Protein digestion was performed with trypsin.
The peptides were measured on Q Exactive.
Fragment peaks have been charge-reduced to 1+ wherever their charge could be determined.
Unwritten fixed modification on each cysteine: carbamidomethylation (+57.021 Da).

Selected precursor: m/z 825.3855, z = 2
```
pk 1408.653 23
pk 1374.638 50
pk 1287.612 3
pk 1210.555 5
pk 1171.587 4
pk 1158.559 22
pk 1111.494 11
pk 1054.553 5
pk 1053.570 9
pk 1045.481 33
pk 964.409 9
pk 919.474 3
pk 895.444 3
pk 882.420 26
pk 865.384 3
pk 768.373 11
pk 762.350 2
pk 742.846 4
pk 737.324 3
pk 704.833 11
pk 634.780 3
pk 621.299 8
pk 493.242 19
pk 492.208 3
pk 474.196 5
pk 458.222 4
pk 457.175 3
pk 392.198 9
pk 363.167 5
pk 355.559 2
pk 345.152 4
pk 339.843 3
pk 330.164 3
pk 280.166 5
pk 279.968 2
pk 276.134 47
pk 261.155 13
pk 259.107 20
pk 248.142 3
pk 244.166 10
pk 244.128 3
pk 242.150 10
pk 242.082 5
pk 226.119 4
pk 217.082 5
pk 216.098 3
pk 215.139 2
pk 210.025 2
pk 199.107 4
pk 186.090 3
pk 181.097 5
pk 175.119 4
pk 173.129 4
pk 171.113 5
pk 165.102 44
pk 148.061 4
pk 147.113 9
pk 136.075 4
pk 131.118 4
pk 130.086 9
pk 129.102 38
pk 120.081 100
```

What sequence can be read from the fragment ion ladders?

The precursor's neutral mass is 1648.756 Da, given m/z 825.3855 and charge 2+.

y ladder from the C-terminus, baseline water + proton = 19.018:
y1 147.113: +128.095 = K
y2 261.155: +114.042 = N
y3 392.198: +131.043 = M
y4 493.242: +101.044 = T
y5 621.299: +128.057 = Q
y6 768.373: +147.074 = F
y7 882.420: +114.047 = N
y8 1045.481: +163.061 = Y
y9 1158.559: +113.078 = L/I
y10 1287.612: +129.053 = E
y11 1374.638: +87.026 = S
Beyond the last y ion, up to the whole peptide (MH+): 275.13 = perhaps F + Q, or K + M(+15.99) (order unknown)

b series, read from the N-terminus, starting from a proton (1.007):
b2 276.134: +275.127 = perhaps F + Q, or K + M(+15.99) (order unknown)
b3 363.167: +87.033 = S
b4 492.208: +129.041 = E

Partial sequence: [275.127 Da]SELYNFQTMNK. Mass does not tell L from I, so L stands for either.

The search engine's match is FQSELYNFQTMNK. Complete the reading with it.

- FQ: calculated 275.127, observed 275.127
Peptide mass: 1648.756 Da (calculated).

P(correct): 0.99
Ion assignments: Imm-F at 120.081, y11 at 1374.638, b2 at 276.134, y1-H2O at 129.102, y8 at 1045.481, y7 at 882.420, y9 at 1158.559, b2-NH3 at 259.107, y4 at 493.242, y2 at 261.155, y6 at 768.373, y1 at 147.113, y1-NH3 at 130.086, y3 at 392.198, y5 at 621.299, b4-H2O at 474.196, b3 at 363.167, int SE at 217.082, Imm-Y at 136.075, y12-H2O^2+ at 742.846, b3-H2O at 345.152, int QSEL at 458.222, y10 at 1287.612, b4 at 492.208, b7-NH3 at 865.384, int QS at 216.098, y2-NH3 at 244.128, a2 at 248.142, int SEL at 330.164